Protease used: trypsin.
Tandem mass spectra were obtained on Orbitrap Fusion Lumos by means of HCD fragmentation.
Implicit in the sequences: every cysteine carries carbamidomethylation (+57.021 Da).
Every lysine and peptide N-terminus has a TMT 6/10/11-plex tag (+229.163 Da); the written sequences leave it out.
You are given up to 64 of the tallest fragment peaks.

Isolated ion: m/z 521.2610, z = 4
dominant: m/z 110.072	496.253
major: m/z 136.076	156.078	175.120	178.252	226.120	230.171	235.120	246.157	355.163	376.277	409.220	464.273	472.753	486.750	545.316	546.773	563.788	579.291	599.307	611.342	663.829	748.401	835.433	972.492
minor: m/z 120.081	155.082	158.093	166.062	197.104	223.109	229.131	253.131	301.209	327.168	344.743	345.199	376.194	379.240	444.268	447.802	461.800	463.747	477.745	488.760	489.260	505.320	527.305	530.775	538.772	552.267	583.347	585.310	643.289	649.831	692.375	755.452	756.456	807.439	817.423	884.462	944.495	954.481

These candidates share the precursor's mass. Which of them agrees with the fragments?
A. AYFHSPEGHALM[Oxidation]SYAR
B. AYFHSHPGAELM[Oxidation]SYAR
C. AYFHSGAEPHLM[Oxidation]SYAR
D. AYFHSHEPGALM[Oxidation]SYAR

B
b and y ions matched to peaks: 11 for A, 16 for B, 12 for C and 13 for D.

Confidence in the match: 99%
Ion assignments:
175.120  y1
246.157  y2
409.220  y3
496.253  y4
643.289  y5
301.209  b1
464.273  b2
611.342  b3
748.401  b4
835.433  b5
972.492  b6
486.750  b6^2
563.788  b8^2
376.194  b8^3
599.307  b9^2
663.829  b10^2
158.093  y1-17
229.131  y2-17
579.291  y5-64
692.375  y6-64
817.423  b5-18
954.481  b6-18
477.745  b6-18^2
583.347  a3
807.439  a5
944.495  a6
155.082  internal PG
226.120  internal PGA
235.120  internal HP
355.163  internal PGAE
110.072  imm H
120.081  imm F
136.076  imm Y
230.171  intact tag